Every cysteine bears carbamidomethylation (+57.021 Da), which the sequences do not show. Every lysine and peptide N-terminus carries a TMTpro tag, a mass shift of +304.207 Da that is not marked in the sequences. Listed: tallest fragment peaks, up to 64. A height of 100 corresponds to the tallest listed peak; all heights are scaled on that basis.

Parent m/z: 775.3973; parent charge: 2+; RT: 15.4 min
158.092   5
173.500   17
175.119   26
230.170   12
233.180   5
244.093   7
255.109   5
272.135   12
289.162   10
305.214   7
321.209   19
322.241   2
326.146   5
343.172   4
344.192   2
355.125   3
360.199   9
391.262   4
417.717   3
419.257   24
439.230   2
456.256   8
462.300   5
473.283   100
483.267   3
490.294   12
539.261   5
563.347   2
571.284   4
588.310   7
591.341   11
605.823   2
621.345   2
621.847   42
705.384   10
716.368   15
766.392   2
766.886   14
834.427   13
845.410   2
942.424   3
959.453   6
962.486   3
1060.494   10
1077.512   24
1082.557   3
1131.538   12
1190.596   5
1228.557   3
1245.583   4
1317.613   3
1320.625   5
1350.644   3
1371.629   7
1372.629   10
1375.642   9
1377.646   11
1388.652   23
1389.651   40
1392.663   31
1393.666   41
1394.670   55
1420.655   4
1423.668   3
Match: NATNEQDLANR
Match confidence: secure
Mods: only the fixed ones | Theoretical neutral mass: 1548.7817 Da | Mass error: -1.1 ppm | Intensity explained: 50% | Backbone bonds with an ion: 10 of 10 | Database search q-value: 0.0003 | Order not fixed by the main ion series: none
Fragment ions: [(473.283, "y_4"), (175.119, "y_1"), (419.257, "b_1"), (1077.512, "b_7"), (716.368, "y_6"), (766.886, "prec-NH3²⁺"), (834.427, "b_5"), (272.135, "y_2-NH3"), (1131.538, "y_10"), (490.294, "b_2"), (591.341, "b_3"), (705.384, "b_4"), (289.162, "y_2"), (1060.494, "y_9"), (360.199, "y_3"), (456.256, "y_4-NH3"), (244.093, "internal NE"), (588.310, "y_5"), (305.214, "intact tag"), (959.453, "y_8"), (158.092, "y_1-NH3"), (1190.596, "b_8"), (462.300, "a_2"), (391.262, "a_1"), (343.172, "y_3-NH3"), (571.284, "y_5-NH3"), (962.486, "b_6"), (942.424, "y_8-NH3"), (845.410, "y_7"), (766.392, "prec-H2O²⁺"), (563.347, "a_3")]

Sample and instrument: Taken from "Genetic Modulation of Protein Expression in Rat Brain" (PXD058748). The sample under study is from Rattus norvegicus. Whole brain lysed in urea, Lys-C and trypsin digestion, 11-plex or 16-plex TMT labelling, offline basic reversed-phase fractionation, acidic LC-MS/MS on Orbitrap Fusion. The enzyme used for digestion was trypsin. MS/MS on Orbitrap Fusion, fragmentation by HCD.